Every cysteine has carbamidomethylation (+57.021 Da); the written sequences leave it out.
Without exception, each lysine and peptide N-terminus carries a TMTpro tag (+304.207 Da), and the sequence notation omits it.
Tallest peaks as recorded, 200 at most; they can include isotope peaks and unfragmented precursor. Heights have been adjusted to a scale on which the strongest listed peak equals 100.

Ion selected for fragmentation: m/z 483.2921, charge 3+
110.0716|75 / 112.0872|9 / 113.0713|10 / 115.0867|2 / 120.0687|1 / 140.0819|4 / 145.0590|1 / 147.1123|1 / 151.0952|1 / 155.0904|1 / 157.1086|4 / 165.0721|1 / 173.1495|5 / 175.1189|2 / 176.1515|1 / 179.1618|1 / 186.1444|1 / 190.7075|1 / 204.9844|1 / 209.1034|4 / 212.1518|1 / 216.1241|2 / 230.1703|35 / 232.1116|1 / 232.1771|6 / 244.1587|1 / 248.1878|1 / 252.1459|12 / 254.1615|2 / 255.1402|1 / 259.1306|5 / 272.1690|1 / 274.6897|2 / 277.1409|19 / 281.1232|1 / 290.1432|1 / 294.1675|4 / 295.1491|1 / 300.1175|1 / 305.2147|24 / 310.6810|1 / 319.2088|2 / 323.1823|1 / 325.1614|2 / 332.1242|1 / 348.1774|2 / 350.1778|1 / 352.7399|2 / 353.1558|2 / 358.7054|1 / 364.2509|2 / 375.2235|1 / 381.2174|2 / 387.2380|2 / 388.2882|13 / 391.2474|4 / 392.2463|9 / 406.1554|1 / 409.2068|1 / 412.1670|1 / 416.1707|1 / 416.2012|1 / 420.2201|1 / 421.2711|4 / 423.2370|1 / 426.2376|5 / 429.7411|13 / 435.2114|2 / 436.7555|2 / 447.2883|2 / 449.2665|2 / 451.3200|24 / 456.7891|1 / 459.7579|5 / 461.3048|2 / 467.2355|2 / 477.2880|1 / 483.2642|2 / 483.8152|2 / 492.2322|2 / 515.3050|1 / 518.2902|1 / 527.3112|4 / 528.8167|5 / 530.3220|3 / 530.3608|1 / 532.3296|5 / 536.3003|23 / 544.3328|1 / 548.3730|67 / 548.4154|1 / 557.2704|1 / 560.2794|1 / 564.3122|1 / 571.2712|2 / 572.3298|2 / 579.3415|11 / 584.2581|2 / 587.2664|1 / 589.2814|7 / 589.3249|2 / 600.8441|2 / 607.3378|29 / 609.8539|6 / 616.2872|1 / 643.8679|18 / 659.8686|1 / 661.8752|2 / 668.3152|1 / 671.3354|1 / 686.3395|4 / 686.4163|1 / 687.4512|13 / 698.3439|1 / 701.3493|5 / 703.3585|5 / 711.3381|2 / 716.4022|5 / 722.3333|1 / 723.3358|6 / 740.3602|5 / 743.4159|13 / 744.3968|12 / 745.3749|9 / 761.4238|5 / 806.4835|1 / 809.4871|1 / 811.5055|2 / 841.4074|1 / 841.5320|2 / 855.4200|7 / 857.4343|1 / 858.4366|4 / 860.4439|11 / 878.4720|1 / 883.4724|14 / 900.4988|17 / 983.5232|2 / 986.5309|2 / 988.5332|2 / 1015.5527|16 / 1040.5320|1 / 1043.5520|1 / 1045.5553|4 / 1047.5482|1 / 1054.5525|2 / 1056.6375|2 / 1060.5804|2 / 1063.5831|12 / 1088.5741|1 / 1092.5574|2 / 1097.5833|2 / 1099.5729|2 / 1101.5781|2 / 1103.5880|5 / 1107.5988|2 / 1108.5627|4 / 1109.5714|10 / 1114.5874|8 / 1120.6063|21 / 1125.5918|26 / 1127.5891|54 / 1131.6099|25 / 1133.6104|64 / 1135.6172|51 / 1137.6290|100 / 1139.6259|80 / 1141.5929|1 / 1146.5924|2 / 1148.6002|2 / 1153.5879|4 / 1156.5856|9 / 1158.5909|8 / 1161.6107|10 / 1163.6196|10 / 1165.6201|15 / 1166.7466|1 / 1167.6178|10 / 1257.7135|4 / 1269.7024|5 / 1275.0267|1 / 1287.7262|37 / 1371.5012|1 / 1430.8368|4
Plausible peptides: {"SGSAHRPK": "99%"}
Mods: only the fixed ones; Calculated mass: 1446.8552 Da; Precursor mass error: -0.5 ppm; Explained intensity: 26%; Bond coverage: 7 of 7; Protein match: Solute carrier family 2, facilitated glucose transporter member 2 (SLC2A2, P11168); Taxon: Homo sapiens; Precursor neutral mass: 1446.854 Da; Residues whose order the peaks leave open: none
Ions assigned: y1 (451.32), y2 (548.37), y2²⁺ (274.69), y3²⁺ (352.74), y4 (841.53), y4²⁺ (421.27), y5²⁺ (456.79), y7²⁺ (528.82), b1 (392.25), b2 (449.27), b3 (536.30), b4 (607.34), b5 (744.40), b6 (900.50), y2-H2O (530.36), y3-NH3 (687.45), b3-H2O (518.29), b4-H2O (589.32), b6-NH3 (883.47), a1 (364.25), a4 (579.34), a5 (716.40), precursor-H2O³⁺ (477.29), internal GSAH (353.16), immonium H (110.07), immonium R-NH3 (112.09), tag ion (305.21)

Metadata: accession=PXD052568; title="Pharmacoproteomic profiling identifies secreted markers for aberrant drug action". organism=Homo sapiens. Secretome or cell samples prepared by SP3 with trypsin/LysC digestion, TMT or TMTpro labelling, and high-pH reversed-phase fractionation. Nano-LC C18 (50 cm) separation, data-dependent HCD on Q Exactive or Orbitrap Fusion Lumos. Experimental condition: strain: HepaRG. The digesting enzyme was trypsin.